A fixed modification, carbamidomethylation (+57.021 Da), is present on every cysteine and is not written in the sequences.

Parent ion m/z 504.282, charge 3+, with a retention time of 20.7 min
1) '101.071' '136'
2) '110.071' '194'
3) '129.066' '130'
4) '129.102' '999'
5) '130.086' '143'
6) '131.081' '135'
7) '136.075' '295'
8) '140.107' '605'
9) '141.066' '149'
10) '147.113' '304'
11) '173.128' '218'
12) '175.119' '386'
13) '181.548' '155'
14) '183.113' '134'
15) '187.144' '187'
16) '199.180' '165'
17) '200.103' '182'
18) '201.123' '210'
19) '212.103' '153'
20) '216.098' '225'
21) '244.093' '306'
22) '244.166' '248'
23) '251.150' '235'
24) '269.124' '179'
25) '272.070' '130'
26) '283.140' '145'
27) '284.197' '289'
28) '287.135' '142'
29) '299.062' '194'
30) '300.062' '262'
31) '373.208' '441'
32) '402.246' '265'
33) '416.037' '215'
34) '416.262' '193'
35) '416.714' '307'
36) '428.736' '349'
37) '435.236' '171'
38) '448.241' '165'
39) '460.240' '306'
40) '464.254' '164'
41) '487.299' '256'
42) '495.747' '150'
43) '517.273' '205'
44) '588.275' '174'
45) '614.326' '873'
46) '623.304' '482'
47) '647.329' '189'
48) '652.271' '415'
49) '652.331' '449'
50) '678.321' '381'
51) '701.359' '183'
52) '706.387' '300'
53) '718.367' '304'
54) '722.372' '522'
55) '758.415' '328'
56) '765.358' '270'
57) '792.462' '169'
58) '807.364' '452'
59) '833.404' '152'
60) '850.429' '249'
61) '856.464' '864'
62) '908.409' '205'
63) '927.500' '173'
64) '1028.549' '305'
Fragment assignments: 175.119 [y1], 402.246 [y3], 517.273 [y4], 856.464 [y7], 428.736 [y7²⁺], 927.500 [y8], 464.254 [y8²⁺], 1028.549 [y9], 614.326 [y11²⁺], 706.387 [y12²⁺], 284.197 [b2], 283.140 [int. APN], 101.071 [imm(Q)]
Leading candidate: VK[Propionyl]AQTAPNKDVQR 90%
Mods: propionylation on K2
Chemical formula: C64H111N21O21
Calculated mass: 1509.8263 Da
Matched intensity: 25%
Measured neutral mass: 1509.824 Da
Order taken from the database: A3-Q4, P7-K9, V11-Q12

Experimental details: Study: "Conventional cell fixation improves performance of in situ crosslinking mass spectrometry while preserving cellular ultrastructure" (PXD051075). The study covers Escherichia coli and Homo sapiens. Sample details: strain: A549; material: cells; treatment: 4% formaldehyde fixation; dose: 1 mM labeling reagent; time: 30 min labeling; medium: Ham's F-12K with 10% FBS. Peptides were generated by digestion with trypsin. Note that the data were acquired on Orbitrap Eclipse with HCD fragmentation.